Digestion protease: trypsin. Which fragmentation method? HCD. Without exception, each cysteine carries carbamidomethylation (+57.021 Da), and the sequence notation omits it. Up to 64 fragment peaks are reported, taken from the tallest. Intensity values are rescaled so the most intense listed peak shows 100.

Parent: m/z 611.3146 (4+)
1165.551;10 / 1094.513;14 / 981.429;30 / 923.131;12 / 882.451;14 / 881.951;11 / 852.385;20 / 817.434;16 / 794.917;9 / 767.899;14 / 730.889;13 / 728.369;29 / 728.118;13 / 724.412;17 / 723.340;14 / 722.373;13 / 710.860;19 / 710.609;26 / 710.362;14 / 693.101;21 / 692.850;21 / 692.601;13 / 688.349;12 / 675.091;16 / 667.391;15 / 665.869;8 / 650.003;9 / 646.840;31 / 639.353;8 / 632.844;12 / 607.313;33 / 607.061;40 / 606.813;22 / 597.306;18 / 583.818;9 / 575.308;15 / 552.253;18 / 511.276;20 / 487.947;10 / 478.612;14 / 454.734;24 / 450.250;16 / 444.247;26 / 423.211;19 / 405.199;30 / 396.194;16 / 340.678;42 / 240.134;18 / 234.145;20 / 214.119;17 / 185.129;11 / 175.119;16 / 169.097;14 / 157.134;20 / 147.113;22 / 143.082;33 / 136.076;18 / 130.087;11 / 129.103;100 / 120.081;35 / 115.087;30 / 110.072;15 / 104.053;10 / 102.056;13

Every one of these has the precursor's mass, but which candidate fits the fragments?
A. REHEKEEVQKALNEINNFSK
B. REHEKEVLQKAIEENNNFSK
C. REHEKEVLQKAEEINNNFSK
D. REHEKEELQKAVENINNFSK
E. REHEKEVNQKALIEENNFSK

Candidate B.

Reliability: near certain
Annotation:
* 102.056 = imm(E)
* 110.072 = imm(H)
* 120.081 = imm(F)
* 129.103 = y1-H2O
* 130.087 = y1-NH3
* 147.113 = y1
* 157.134 = internal-AI-CO
* 185.129 = internal-AI
* 234.145 = y2
* 340.678 = b5++
* 396.194 = b6-H2O++
* 405.199 = b6++
* 423.211 = b3
* 450.250 = b11+++
* 454.734 = b7++
* 487.947 = b12+++
* 511.276 = b8++
* 552.253 = b4
* 575.308 = b9++
* 606.813 = p-H2O++++
* 607.061 = p-NH3++++
* 607.313 = p-NH3++++ iso1
* 639.353 = b10++
* 650.003 = b16+++
* 665.869 = b11-H2O++
* 723.340 = y6
* 767.899 = y13++
* 817.434 = y14++
* 852.385 = y7
* 881.951 = y15++
* 882.451 = y15++ iso1
* 981.429 = y8
* 1094.513 = y9
* 1165.551 = y10